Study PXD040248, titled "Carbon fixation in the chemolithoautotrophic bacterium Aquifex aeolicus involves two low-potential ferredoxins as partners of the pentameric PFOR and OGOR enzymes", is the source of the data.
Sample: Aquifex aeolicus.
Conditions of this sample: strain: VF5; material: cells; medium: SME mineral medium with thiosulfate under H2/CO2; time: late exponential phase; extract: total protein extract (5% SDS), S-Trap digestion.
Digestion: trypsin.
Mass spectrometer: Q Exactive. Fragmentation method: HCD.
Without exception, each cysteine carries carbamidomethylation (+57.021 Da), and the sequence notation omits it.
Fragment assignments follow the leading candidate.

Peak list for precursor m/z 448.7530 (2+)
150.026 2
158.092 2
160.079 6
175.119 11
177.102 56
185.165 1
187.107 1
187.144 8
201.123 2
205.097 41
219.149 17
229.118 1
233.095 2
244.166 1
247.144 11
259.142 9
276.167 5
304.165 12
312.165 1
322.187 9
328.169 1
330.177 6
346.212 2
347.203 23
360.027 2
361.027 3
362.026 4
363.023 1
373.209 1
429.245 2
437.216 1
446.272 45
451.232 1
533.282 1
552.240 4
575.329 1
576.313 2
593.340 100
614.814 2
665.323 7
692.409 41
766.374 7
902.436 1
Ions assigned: {"175.119": "y1 +R", "276.167": "y2 +T", "347.203": "y3 +A", "446.272": "y4 +V", "593.340": "y5 +F", "692.409": "y6 +V", "205.097": "b2 +GF", "304.165": "b3 +V", "451.232": "b4 +F", "158.092": "y1-NH3", "259.142": "y2-NH3", "330.177": "y3-NH3", "429.245": "y4-NH3", "575.329": "y5-H2O", "576.313": "y5-NH3", "177.102": "a2", "219.149": "internal-FV-CO", "247.144": "internal-FV", "346.212": "internal-VFV"}
Top hit: GFVFVATR 99%
Modified residues: none | Formula: C43H65N11O10 | Precursor mass error: -0.2 ppm | Matched intensity: 85% | Bonds covered: 6 of 7 | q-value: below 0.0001 | Stretches of unproven order: G1-F2